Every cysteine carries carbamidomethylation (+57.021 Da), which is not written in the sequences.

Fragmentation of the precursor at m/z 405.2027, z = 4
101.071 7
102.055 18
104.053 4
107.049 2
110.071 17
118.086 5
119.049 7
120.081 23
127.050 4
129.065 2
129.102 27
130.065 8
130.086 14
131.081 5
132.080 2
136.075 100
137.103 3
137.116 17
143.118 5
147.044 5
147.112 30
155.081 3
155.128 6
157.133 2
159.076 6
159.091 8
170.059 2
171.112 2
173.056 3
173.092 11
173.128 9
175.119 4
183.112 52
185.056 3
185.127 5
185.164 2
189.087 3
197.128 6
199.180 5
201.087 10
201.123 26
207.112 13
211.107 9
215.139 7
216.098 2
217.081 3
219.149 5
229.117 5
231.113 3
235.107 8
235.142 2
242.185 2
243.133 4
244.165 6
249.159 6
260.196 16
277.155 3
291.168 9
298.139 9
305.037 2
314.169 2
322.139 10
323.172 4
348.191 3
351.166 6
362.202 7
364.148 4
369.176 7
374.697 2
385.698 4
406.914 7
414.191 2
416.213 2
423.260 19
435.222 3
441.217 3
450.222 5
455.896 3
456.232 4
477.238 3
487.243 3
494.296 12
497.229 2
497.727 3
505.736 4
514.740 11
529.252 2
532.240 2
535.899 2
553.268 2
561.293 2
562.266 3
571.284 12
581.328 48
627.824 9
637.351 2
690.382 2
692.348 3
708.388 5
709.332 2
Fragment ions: y1 +K at 147.112 | y3 +SQ at 362.202 | y6++ +HRN[+0.9840] at 385.698 | y7++ +E at 450.222 | y8++ +E at 514.740 | y10++ +LL at 627.824 | y11++ +E at 692.348 | b2 +YA at 235.107 | b3 +E at 364.148 | b4 +L at 477.238 | b9++ at 571.284 | y1-H2O at 129.102 | y1-NH3 at 130.086 | y3-NH3++ at 173.092 | y7-H2O++ at 441.217 | y8-H2O++ at 505.736 | a2 at 207.112 | internal-AEL at 314.169 | imm. Q at 101.071 | imm. E at 102.055 | imm. H at 110.071 | imm. Y at 136.075
Suggested sequence: YAELLEEHRN[+0.9840]SQK, 0.85 / YAELLEEHRNSQ[+0.9840]K, 0.10
Formula: C69H108N20O25; Monoisotopic mass: 1616.7794 Da; Share of listed intensity explained: 38%; Backbone bonds with an ion: 9 of 12; From protein: Alpha-taxilin (TXLNA, P40222); Position in protein: 196-208; Organism: Homo sapiens

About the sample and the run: Organism of origin: Homo sapiens. Conditions of this sample: material: prostate tissue (FFPE radical prostatectomy); extract: whole cell protein extract, SAX fractionated; method: Super-SILAC spike-in reference, Q Exactive. The protease used was trypsin. These are HCD spectra.